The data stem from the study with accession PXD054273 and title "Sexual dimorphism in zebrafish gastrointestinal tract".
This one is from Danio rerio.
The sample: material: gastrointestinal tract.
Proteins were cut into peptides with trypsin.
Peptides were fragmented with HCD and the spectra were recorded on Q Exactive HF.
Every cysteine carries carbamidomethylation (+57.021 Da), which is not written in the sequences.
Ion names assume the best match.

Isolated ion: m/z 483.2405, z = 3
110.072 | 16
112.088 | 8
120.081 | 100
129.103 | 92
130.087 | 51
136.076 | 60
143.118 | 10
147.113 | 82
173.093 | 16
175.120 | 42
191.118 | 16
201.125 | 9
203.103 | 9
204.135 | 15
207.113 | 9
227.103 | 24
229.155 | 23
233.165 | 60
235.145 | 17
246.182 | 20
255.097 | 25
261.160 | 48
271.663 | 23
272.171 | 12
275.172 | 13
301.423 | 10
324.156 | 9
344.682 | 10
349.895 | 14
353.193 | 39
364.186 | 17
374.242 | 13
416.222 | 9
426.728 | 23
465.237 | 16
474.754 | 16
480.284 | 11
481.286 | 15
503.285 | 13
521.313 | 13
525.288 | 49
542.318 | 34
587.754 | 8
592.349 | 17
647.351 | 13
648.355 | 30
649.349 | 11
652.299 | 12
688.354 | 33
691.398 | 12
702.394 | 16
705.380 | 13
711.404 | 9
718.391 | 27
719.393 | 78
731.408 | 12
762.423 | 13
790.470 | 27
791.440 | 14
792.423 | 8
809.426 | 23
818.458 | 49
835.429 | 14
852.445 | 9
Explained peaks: y1 at 147.113, y2 at 275.172, y3 at 374.242, y4 at 521.313, y4 2+ at 261.160, y5 at 592.349, y1-H2O at 129.103, y1-NH3 at 130.087, b6-H2O at 652.299, a2 at 173.093, immonium F at 120.081
Leading candidate: AEKPEDGEAFVQK [fairly high]
Formula: C63H98N16O23
Calculated mass: 1446.6991 Da
Precursor error: +0.4 ppm
Intensity explained: 29%
Backbone bonds with an ion: 5 of 12
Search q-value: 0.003
Measured neutral mass: 1446.700 Da
Peptide ends: one end was not made by the enzyme